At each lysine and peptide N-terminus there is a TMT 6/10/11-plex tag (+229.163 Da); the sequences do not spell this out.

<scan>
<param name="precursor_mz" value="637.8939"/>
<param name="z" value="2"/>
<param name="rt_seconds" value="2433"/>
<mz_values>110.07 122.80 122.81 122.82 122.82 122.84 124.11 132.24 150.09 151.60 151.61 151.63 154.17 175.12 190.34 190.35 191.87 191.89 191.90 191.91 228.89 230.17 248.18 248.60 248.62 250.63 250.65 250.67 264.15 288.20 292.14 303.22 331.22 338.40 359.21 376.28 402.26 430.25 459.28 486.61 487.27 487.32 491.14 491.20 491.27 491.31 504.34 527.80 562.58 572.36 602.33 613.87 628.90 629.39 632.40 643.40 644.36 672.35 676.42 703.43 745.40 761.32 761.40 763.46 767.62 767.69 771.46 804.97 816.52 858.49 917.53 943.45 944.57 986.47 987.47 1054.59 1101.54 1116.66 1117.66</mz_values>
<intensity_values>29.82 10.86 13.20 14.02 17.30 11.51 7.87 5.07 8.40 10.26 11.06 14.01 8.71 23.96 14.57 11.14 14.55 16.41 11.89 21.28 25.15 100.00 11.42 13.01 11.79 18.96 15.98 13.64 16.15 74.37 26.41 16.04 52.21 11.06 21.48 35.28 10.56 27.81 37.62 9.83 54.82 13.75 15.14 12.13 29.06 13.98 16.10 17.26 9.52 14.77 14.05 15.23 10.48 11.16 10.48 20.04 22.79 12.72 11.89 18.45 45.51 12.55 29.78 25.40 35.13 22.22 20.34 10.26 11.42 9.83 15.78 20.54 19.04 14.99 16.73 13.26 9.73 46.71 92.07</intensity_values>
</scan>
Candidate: TQLAQQK, 0.99
PTMs: only the fixed ones
Elemental formula: C50[13C]8H101N13[15N]2O16
Monoisotopic mass: 1273.7760 Da
Precursor error: -2.1 ppm
Share of listed intensity explained: 24%
Protein: Chromosome partition protein Smc (smc, A0AAP7FYN8)
Measured neutral mass: 1273.773 Da
Order not fixed by the main ion series: none
Assignments:
376.28 → y1 +K
504.34 → y2 +Q
632.40 → y3 +Q
703.43 → y4 +A
816.52 → y5 +L
944.57 → y6 +Q
331.22 → b1 +T
459.28 → b2 +Q
572.36 → b3 +L
643.40 → b4 +A
771.46 → b5 +Q
303.22 → a1
628.90 → parent-H2O²⁺
629.39 → parent-NH3²⁺
230.17 → cleaved tag

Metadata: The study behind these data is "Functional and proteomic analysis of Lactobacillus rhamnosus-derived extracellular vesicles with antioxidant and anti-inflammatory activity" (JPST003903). The specimen is from Lacticaseibacillus rhamnosus. Sample details: strain: BS-Pro-8 (KCTC 15876BP); material: bacterial vesicles (extracellular vesicles and cell-derived vesicles, pooled); method: TMT 6-plex, nano-LC C18, Orbitrap Exploris 480; tmt channels: extracellular vesicles and cell-derived vesicles. Proteolysis was carried out with trypsin. Note that fragmentation was by HCD.